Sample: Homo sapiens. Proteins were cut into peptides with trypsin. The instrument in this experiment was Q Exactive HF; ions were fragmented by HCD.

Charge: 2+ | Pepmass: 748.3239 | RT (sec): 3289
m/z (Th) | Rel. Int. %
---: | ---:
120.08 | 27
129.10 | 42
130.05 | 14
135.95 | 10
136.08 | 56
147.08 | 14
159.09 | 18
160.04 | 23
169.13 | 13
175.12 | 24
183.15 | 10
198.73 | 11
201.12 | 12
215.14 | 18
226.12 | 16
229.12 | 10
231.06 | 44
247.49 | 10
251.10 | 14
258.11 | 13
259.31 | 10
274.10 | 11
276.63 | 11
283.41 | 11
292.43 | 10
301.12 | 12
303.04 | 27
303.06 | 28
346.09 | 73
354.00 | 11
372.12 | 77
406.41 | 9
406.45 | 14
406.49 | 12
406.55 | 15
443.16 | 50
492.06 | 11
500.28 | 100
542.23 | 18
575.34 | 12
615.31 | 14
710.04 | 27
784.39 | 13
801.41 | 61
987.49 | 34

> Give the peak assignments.
175.12 [y1]; 500.28 [y4]; 615.31 [y5]; 801.41 [y7]; 987.49 [y8]; 231.06 [b2]; 346.09 [b3]; 784.39 [y7-NH3]; 201.12 [int. LD-CO]; 229.12 [int. LD]; 136.08 [immonium Y]; 159.09 [immonium W]

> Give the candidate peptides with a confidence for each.
DDDYWSVDPLDR
Reliability: 99%

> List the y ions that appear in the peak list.
y1, y4, y5, y7 and y8.

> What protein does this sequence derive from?
Gelsolin (GSN, P06396), residues 764 to 775.

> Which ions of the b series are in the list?
b2 and b3.

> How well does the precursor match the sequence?
Calc. m/z 748.3204, error +4.6 ppm.